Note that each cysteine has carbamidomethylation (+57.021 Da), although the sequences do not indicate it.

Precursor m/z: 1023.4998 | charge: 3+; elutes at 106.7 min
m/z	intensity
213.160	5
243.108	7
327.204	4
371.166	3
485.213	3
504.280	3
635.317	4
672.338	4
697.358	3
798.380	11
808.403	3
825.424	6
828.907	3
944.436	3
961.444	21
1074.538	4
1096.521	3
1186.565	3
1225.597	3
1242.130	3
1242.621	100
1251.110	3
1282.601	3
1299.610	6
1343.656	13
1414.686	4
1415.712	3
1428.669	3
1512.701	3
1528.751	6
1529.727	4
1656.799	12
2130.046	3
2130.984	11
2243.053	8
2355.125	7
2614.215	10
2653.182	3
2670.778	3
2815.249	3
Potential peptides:
1) VINQNQQLMDDLGANATPAIYYMNKDK, 99%
Monoisotopic mass: 3067.4743 Da; Mass error: +1.1 ppm; Residues the ladder does not order: V1-I2, N5-Q6, M9-D11, G13-A14, P18-A19, N24-K27
Matched peaks:
213.160	5	b2
243.108	7	int NQ
327.204	4	b3
371.166	3	int QNQ
485.213	3	int NQNQ
504.280	3	y4
635.317	4	y5
672.338	4	y11^2+
697.358	3	b6
798.380	11	y6
808.403	3	b7-NH3
825.424	6	b7
828.907	3	y15^2+
944.436	3	y7-NH3
961.444	21	y7
1074.538	4	y8
1096.521	3	none
1186.565	3	y21^2+
1225.597	3	y10-NH3
1242.130	3	none
1242.621	100	y10
1251.110	3	none
1282.601	3	none
1299.610	6	b11
1343.656	13	y11
1414.686	4	y12
1415.712	3	none
1428.669	3	y25^2+
1512.701	3	none
1528.751	6	y13
1529.727	4	none
1656.799	12	y15
2130.046	3	none
2130.984	11	y19
2243.053	8	none
2355.125	7	y21-NH3
2614.215	10	y23
2653.182	3	none
2670.778	3	none
2815.249	3	none

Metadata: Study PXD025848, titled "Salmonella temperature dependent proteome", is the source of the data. The sample was prepared from Salmonella enterica subsp. enterica serovar Typhimurium str. 14028S. The sample: strain: 14028s (NCTC 12023); genotype: wild type; material: whole cell lysate; treatment: growth temperature 20 °C; medium: LB medium. Protease: trypsin. The mass spectrometer used for acquisition was Q Exactive.